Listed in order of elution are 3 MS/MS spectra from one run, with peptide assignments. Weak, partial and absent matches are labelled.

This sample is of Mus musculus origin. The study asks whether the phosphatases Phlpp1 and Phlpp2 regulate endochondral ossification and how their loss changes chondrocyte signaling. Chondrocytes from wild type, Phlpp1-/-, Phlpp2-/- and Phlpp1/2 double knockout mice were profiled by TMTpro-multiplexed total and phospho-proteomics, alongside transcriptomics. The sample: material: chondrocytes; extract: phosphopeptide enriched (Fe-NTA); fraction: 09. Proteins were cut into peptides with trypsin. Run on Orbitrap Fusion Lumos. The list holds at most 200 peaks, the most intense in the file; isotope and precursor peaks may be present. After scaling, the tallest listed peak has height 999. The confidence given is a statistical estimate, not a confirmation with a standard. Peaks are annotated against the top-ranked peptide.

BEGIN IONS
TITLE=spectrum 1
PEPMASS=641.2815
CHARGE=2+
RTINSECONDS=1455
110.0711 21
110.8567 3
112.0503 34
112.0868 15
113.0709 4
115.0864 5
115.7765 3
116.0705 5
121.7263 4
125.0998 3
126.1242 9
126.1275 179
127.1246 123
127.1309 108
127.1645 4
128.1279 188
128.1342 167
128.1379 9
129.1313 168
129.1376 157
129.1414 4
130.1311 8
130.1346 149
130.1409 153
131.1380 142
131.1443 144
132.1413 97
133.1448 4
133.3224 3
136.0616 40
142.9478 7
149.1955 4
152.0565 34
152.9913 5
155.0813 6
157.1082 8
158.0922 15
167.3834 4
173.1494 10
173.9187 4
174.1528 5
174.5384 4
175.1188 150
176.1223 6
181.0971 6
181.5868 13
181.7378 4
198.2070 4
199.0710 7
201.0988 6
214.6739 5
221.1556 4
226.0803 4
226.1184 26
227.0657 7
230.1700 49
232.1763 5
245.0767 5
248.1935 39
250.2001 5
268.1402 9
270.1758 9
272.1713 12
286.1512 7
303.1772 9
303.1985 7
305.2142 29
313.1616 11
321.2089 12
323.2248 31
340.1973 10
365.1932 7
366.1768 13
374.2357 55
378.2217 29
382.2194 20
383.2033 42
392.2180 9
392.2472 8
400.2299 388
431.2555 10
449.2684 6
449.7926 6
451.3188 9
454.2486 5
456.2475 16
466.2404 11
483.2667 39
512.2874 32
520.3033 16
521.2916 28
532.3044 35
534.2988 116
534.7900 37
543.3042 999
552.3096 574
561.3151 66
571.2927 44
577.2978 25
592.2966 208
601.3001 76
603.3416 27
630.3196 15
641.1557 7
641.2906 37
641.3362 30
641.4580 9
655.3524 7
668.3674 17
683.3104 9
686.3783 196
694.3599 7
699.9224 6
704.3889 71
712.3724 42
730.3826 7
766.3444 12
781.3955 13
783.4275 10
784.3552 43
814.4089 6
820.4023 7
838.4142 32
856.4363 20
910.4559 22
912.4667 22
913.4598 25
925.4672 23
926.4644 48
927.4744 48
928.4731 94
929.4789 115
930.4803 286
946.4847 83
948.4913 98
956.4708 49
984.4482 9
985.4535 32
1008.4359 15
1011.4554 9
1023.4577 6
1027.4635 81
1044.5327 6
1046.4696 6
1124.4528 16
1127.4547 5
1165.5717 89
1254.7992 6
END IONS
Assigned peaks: y1 = 175.12; y2 = 303.18; y3 = 400.23; y1-H2O = 157.11; y1-NH3 = 158.09; y2-NH3 = 286.15; y3-H2O = 382.22; y3-NH3 = 383.20; y4-H3PO4 = 483.27; y6-H3PO4 = 655.35; y7-H3PO4 = 712.37; b2-H3PO4 = 431.26; b3-H3PO4 = 532.30; b4-H3PO4 = 603.34; b4-H2O = 683.31; b5-H3PO4 = 784.36; parent-H3PO4(2+) = 592.30; R-NH3 immonium = 112.09; whole tag = 305.21; reporter = 126.12; reporter = 126.13; reporter = 127.12; reporter = 127.13; reporter = 128.13; reporter = 128.13; reporter = 128.14; reporter = 129.13; reporter = 129.14; reporter = 129.14; reporter = 130.13; reporter = 130.13; reporter = 130.14; reporter = 131.14; reporter = 131.14; reporter = 132.14; reporter = 133.14; y1 isotope = 176.12
Leading candidate: [TMTpro]-S[Phospho]GTAT[Phospho]PQR (99%)
Modified residues: a TMTpro tag on the N-terminus, phosphorylation on S1 and phosphorylation on T5
Monoisotopic mass: 1280.5488 Da
Matched intensity: 40%

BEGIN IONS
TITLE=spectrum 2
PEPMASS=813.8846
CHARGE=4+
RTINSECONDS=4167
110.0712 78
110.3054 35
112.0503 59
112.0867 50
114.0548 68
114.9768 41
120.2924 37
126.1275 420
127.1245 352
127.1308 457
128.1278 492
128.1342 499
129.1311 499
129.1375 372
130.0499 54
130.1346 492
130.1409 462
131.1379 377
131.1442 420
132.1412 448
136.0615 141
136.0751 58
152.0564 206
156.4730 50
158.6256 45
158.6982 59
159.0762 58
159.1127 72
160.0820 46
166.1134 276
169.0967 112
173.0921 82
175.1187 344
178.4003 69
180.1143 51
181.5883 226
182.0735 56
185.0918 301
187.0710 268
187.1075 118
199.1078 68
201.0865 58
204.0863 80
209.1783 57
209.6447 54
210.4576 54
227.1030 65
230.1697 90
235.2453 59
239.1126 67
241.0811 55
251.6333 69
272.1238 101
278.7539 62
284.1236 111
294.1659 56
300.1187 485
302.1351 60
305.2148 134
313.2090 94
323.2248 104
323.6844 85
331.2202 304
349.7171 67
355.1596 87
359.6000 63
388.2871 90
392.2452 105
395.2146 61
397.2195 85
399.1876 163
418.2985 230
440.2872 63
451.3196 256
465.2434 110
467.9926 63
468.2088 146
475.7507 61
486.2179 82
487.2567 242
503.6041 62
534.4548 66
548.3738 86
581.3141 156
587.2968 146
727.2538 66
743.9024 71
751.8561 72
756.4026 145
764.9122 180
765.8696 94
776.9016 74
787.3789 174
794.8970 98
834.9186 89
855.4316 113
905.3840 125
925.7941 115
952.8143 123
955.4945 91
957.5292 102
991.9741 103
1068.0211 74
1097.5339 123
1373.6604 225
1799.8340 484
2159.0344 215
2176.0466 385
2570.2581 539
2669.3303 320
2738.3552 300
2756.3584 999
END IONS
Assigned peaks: y1 = 175.12; y2 = 331.22; y2(2+) = 166.11; y5(2+) = 323.68; y8(2+) = 487.26; y12 = 1373.66; y13(2+) = 751.86; y14(2+) = 787.38; y16 = 1799.83; b1 = 114.05; b2 = 185.09; b3 = 300.12; b4 = 399.19; b5 = 486.22; b11(2+) = 587.30; y2-H2O = 313.21; y7-NH3 = 855.43; y8-H2O = 955.49; y20-H3PO4 = 2176.05; y23-H3PO4 = 2570.26; y24-H3PO4 = 2669.33; y25-H3PO4 = 2756.36; b5-H2O = 468.21; a3 = 272.12; AD-CO internal = 159.08; VS-CO internal = 159.11; VS-H2O internal = 169.10; EA-CO internal = 173.09; AD internal = 187.07; VS internal = 187.11; TP internal = 199.11; EA internal = 201.09; PE internal = 227.10; TH internal = 239.11; DVS-H2O internal = 284.12; HR internal = 294.17; DVS internal = 302.14; THR internal = 395.21; H immonium = 110.07; R-NH3 immonium = 112.09; reporter = 126.13; reporter = 127.12; reporter = 127.13; reporter = 128.13; reporter = 128.13; reporter = 129.13; reporter = 129.14; reporter = 130.13; reporter = 130.14; reporter = 131.14; reporter = 131.14; reporter = 132.14
Leading candidate: [Acetyl]-AADVSVTHRPPLS[Phospho]PEAEAEAETPETVDRR (75%); or [Acetyl]-AADVSVT[Phospho]HRPPLSPEAEAEAETPETVDRR (25%)
Localization is not certain.

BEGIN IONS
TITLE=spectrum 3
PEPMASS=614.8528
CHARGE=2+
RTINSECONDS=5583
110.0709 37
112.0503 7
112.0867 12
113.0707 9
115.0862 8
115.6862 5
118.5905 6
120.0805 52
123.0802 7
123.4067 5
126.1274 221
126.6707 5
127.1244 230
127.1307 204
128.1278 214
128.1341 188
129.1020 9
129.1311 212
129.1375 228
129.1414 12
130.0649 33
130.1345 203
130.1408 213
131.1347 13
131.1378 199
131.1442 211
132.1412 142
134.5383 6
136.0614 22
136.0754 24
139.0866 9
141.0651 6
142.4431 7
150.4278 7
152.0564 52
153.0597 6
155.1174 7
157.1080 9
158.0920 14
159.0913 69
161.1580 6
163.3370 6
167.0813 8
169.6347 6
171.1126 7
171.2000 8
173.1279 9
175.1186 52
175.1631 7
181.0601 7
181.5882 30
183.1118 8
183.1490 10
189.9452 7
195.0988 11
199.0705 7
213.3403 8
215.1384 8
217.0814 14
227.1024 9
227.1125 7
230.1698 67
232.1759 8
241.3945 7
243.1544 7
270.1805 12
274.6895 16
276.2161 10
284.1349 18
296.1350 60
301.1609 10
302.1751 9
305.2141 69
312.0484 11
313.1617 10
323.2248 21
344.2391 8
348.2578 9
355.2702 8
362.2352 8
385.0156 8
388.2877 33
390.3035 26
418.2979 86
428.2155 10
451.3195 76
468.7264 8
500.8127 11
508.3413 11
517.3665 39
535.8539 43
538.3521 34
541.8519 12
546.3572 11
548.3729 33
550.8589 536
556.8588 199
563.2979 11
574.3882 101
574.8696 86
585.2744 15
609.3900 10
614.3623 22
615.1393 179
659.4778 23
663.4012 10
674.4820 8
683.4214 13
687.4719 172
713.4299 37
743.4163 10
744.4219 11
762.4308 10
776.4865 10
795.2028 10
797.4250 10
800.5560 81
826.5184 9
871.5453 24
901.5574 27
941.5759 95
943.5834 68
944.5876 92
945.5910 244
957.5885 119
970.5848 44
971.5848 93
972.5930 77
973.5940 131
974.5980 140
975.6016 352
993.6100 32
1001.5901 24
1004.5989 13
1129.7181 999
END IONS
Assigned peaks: y1 = 175.12; b1 = 418.30; b2 = 517.37; b3 = 574.39; b4 = 687.47; b5 = 800.56; y1-H2O = 157.11; y1-NH3 = 158.09; y7-H3PO4 = 713.43; a1 = 390.30; a4 = 659.48; R-NH3 immonium = 112.09; whole tag = 305.21; reporter = 126.13; reporter = 127.12; reporter = 127.13; reporter = 128.13; reporter = 128.13; reporter = 129.13; reporter = 129.14; reporter = 129.14; reporter = 130.13; reporter = 130.14; reporter = 131.13; reporter = 131.14; reporter = 131.14; reporter = 132.14
Leading candidate: [TMTpro]-LVGIISS[Phospho]R (55%); or [TMTpro]-LVGIIS[Phospho]SR (35%)
Localization is not certain.